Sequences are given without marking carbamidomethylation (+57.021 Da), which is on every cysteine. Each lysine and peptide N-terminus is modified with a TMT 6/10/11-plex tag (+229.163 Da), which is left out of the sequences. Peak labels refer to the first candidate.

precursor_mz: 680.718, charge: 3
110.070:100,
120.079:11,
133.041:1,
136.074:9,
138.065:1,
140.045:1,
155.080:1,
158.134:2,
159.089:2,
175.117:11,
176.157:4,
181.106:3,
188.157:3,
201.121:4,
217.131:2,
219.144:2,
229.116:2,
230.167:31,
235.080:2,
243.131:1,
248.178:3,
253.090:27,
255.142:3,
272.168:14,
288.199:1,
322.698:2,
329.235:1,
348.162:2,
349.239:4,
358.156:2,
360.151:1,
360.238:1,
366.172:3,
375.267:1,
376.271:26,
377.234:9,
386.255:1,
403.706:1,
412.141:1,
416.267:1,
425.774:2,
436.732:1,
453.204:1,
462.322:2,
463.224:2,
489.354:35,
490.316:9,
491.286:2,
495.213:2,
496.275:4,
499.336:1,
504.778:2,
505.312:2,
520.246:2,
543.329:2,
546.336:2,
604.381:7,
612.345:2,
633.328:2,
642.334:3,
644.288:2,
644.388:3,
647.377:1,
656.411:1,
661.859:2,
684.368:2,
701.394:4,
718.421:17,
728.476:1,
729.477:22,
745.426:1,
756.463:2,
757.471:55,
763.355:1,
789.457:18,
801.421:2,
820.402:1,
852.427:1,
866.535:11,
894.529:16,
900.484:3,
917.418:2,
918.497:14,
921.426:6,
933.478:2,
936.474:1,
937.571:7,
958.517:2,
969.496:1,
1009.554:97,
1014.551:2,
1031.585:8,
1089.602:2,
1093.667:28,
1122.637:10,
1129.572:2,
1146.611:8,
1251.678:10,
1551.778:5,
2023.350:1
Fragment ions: 110.07 immonium H, 120.08 immonium F, 155.08 internal GP, 201.12 internal DL-CO, 229.12 internal DL, 230.17 cleaved tag, 243.13 internal LE, 253.09 internal HD, 349.24 a1, 358.16 internal DLE, 366.17 internal LHD, 376.27 y1, 377.23 b1, 462.32 a2, 463.22 internal PLHD, 489.35 y2, 490.32 b2, 495.21 internal HDLE, 496.28 b7-H2O 2+, 604.38 y3, 633.33 y9-H2O 2+, 642.33 y9 2+, 644.39 b4, 661.86 b10 2+, 701.39 y4-NH3, 718.42 y4, 729.48 a5, 757.47 b5, 789.46 y5, 866.54 a6, 894.53 b6, 900.48 y6-H2O, 918.50 y6, 1009.55 b7, 1014.55 y7-NH3, 1031.59 y7, 1122.64 b8, 1129.57 y8-NH3, 1146.61 y8, 1251.68 b9, 1551.78 b12
Rank 1: FLGPLHDLEANDLK (99%)
Chemical formula: C88[13C]8H152N20[15N]2O26
Taxon: Nematostella vectensis
Observed mass: 2039.132 Da
Peptide ends: one end was not made by the enzyme
Order taken from the database: G3-P4

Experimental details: The sample comes from Nematostella vectensis. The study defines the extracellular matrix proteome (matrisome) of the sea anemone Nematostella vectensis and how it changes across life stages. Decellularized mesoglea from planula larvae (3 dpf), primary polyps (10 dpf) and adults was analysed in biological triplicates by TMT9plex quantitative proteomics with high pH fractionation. Recorded for this sample: material: decellularized mesoglea (extracellular matrix). Protease for the digest: trypsin. Acquisition instrument: Q Exactive.